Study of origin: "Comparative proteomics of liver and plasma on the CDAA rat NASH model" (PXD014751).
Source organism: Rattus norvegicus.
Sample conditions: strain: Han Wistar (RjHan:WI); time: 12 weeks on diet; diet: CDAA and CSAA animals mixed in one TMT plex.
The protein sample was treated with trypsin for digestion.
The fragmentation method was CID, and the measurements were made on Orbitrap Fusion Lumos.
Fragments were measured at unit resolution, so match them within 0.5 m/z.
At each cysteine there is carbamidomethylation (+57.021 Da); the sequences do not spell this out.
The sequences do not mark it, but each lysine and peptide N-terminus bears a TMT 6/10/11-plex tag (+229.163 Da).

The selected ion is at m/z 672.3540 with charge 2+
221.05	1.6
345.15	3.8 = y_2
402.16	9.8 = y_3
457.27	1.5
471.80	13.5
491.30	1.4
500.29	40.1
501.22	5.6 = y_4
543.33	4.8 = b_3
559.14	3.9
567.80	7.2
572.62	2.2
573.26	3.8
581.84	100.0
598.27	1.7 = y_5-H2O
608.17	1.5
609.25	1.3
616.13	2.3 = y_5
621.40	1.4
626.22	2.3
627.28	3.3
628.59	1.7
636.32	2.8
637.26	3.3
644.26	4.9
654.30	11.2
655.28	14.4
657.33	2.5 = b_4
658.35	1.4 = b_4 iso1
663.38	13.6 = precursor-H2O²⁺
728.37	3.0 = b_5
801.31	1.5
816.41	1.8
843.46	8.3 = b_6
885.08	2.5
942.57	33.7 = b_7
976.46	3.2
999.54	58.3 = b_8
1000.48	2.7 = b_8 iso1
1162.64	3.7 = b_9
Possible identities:
- LTVNADVGYY (confidence 99%)
Elemental formula: C59[13C]4H95N12[15N]O19; Error: -2.8 ppm; Cleavages seen: 7 of 9; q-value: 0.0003; Protein: StAR-related lipid transfer domain containing 10 (Stard10, Q5BJN1); Cleavage: one end was not made by the enzyme; Residues the ladder does not order: L1-V3